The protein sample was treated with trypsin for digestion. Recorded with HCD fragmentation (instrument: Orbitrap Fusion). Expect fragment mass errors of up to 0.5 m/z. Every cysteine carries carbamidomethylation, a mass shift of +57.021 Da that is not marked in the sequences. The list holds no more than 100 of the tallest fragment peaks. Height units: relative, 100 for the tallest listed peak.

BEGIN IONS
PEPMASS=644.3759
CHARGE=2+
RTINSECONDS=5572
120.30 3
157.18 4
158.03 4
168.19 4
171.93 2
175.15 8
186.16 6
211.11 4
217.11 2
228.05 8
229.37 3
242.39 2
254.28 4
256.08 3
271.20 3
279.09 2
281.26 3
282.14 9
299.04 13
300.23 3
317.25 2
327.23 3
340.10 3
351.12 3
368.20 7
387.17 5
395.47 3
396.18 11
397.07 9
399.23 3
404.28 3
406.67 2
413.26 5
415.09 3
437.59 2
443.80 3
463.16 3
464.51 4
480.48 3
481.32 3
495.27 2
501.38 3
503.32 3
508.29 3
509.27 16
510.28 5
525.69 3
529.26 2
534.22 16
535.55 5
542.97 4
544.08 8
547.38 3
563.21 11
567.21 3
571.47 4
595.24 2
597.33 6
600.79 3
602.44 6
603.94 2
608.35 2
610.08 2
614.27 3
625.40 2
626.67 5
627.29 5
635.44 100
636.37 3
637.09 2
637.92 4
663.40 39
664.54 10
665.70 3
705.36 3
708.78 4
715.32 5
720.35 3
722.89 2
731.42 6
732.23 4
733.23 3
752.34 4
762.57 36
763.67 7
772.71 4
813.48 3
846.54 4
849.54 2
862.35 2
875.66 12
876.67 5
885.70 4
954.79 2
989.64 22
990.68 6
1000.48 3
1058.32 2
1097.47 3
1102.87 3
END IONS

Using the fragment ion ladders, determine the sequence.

Precursor: m/z 644.3759; charge: 2+; neutral mass: 1286.737 Da.

y ladder from the C-terminus, baseline water + proton = 19.018:
y1 175.15: +156.13 = R
y3 387.17: +212.02 = perhaps D + P, or L/I + V (order unknown)
y4 534.22: +147.05 = F
y5 663.40: +129.18 = E
y6 762.57: +99.17 = V
y7 875.66: +113.09 = L/I
y8 989.64: +113.98 = N
From the final y ion to the full peptide (MH+): 298.10 = an unread stretch

Here is the b series, read from the N-terminus and starting from a proton (1.007):
b2 186.16: +185.15 = perhaps A + N, or G + K/Q (order unknown)
b3 299.04: +112.88 = L/I
b4 413.26: +114.22 = N
b6 625.40: +212.14 = perhaps D + P, or L/I + V (order unknown)
b? 1000.48: +375.08 = an unread stretch
Gap from the last b ion to MH+ - H2O: 269.25 = perhaps L/I + R (order unknown)

b 1000.48 plus y 387.17 differs from the neutral mass plus two protons by 98.90 = V
b 1000.48 plus y 175.15 differs from the neutral mass plus two protons by 113.12 = L/I

What the steps support is (185.15 Da)LNLVEFVLR; they leave the rest open. L = Leu or Ile.

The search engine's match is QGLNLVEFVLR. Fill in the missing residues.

QG weighs 185.080, for the gap of 185.15.
Total: 1286.735 Da calculated, 1286.737 Da from the precursor.

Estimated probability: 99%
Annotated peaks:
- y1-H2O, 157.18
- b2-H2O, 168.19
- y1, 175.15
- b2, 186.16
- b3-H2O, 281.26
- b3-NH3, 282.14
- b3, 299.04
- y3, 387.17
- b4-NH3, 396.18
- b4, 413.26
- b5-H2O, 508.29
- b5-NH3, 509.27
- b5-NH3 isotope, 510.28
- y4, 534.22
- b6-NH3, 608.35
- b6, 625.40
- precursor-H2O++, 635.44
- y5, 663.40
- y5 isotope, 664.54
- y6, 762.57
- y6 isotope, 763.67
- y7, 875.66
- y7 isotope, 876.67
- y8, 989.64
- y8 isotope, 990.68
- b9, 1000.48